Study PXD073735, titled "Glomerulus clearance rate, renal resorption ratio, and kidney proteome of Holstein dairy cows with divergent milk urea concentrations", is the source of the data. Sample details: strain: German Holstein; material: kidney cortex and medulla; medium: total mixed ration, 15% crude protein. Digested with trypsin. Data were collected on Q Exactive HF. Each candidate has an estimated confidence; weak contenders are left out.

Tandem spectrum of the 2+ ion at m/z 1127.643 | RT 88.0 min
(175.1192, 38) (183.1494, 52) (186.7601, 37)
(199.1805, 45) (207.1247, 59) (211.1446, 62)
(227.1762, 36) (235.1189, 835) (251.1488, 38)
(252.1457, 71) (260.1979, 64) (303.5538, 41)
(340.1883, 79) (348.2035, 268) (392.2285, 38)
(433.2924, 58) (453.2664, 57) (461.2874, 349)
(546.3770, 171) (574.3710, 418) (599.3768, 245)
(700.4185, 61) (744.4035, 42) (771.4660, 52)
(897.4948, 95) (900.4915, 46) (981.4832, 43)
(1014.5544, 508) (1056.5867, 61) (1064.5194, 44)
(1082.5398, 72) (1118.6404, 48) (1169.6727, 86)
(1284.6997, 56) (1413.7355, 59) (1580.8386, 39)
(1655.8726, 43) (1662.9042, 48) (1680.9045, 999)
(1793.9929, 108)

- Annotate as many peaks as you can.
  1680.9045 (y16) | 235.1189 (internal-PH) | 1014.5544 (y19 2+) | 574.3710 (b5) | 461.2874 (b4) | 348.2035 (internal-LPH) | 599.3768 (y5) | 546.3770 (a5) | 1793.9929 (y17) | 897.4948 (y17 2+) | 1169.6727 (y11) | 340.1883 (internal-PLE) | 260.1979 (y2) | 211.1446 (internal-LP) | 1056.5867 (y10) | 700.4185 (y6) | 207.1247 (internal-PH-CO) | 1413.7355 (y13) | 433.2924 (a4) | 1284.6997 (y12) | 183.1494 (internal-LP-CO) | 771.4660 (y7) | 1118.6404 (precursor-H2O 2+) | 1662.9042 (y16-H2O) | 900.4915 (y8) | 199.1805 (a2) | 1655.8726 (b16) | 251.1488 (internal-HL) | 227.1762 (b2)

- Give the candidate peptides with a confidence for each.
  - ILPHLPGLEDLGVEATPLELK: firm

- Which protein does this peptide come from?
  NADH dehydrogenase [ubiquinone] 1 alpha subcomplex subunit 9, mitochondrial (NDUFA9, P34943), residues 328 to 348.

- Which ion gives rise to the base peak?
  The ion observed at m/z 1680.9045 is y16. It represents the last 16 residues (PGLEDLGVEATPLELK), charge 1+.